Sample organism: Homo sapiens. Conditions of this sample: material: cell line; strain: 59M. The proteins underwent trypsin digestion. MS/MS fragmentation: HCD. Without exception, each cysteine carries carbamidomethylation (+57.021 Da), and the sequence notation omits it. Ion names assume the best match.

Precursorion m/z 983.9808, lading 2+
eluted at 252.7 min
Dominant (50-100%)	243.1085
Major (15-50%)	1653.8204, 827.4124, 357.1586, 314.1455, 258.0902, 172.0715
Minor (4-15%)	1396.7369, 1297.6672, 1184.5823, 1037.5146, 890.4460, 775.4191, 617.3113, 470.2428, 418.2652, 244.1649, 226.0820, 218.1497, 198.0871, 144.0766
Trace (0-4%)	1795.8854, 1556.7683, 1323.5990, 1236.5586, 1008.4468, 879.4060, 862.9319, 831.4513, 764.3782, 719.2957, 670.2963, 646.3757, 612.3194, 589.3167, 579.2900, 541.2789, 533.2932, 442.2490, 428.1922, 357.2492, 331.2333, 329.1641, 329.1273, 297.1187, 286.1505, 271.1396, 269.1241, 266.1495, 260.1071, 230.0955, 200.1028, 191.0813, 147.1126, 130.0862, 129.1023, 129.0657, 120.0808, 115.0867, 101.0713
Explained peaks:
* 101.0713 = immonium Q
* 120.0808 = immonium F
* 129.1023 = y1-H2O
* 130.0862 = y1-NH3
* 144.0766 = a1
* 147.1126 = y1
* 172.0715 = b1
* 218.1497 = y2
* 226.0820 = b2-NH3
* 230.0955 = internal-PC-CO
* 243.1085 = b2
* 258.0902 = internal-PC
* 260.1071 = internal-CV
* 286.1505 = a3
* 297.1187 = b3-NH3
* 314.1455 = b3
* 329.1273 = internal-APC
* 331.2333 = y3
* 357.1586 = internal-PCV
* 418.2652 = y4
* 470.2428 = internal-PCVL
* 533.2932 = y5
* 617.3113 = internal-PCVLF
* 646.3757 = y6
* 670.2963 = b6
* 764.3782 = internal-PCVLFF
* 775.4191 = y7
* 827.4124 = y14²⁺
* 862.9319 = y15²⁺
* 890.4460 = y8
* 1037.5146 = y9
* 1184.5823 = y10
* 1297.6672 = y11
* 1396.7369 = y12
* 1556.7683 = y13
* 1653.8204 = y14
* 1795.8854 = y16
Candidates:
- (+43.01)-QAAPCVLFFDELDSIAK - very strong, 99%
Modifications: carbamylation on the N-terminus; Molecular formula: C88H135N21O28S; Calculated monoisotopic mass: 1965.9506 Da; Mass error: -1.8 ppm; Share of listed intensity explained: 88%; Backbone bonds with an ion: 16 of 16; Taxon: Homo sapiens; Observed mass: 1965.947 Da; Stretches of unproven order: none